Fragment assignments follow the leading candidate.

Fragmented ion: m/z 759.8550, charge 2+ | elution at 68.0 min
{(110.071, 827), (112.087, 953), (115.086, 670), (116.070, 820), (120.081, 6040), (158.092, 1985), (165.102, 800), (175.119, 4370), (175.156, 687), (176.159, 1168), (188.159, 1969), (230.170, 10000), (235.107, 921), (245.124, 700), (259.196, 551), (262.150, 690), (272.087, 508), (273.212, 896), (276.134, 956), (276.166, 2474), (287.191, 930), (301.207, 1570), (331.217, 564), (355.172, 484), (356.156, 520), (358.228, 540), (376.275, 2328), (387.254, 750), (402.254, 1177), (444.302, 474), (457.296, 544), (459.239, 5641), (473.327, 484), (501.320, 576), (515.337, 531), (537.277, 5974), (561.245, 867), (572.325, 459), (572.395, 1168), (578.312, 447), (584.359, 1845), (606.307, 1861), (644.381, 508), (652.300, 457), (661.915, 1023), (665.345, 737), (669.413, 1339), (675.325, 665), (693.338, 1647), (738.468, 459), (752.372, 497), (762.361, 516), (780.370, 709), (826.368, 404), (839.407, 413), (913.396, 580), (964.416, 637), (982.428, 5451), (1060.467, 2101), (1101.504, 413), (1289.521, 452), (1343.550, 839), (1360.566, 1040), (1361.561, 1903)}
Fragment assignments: R-NH3 immonium 112.087 | F immonium 120.081 | y1-NH3 158.092 | y1 175.119 | intact tag 230.170 | FS internal 235.107 | y2-NH3 245.124 | a1 259.196 | y2 262.150 | FQ internal 276.134 | b1 287.191 | b3 459.239 | y4 537.277 | a4 578.312 | b4 606.307 | y5 652.300 | a5 665.345 | b5-H2O 675.325 | b5 693.338 | a6 752.372 | b6-H2O 762.361 | b6 780.370 | y7 826.368 | y8 913.396 | b8-H2O 964.416 | b8 982.428 | y9 1060.467
Best match: [+229.1629]-GGDFSSSDFQSR (very strong, 99%)
Calculated mass: 1517.6949 Da; Explained intensity: 62%; Source protein: RNA-binding protein 6 (RBM6, P78332); Taxon: Homo sapiens; Precursor neutral mass: 1517.695 Da

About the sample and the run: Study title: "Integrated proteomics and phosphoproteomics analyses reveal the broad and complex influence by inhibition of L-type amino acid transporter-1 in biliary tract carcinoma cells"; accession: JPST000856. Sample source (organism): Homo sapiens. The sample was digested using trypsin. MS/MS acquired on Q Exactive.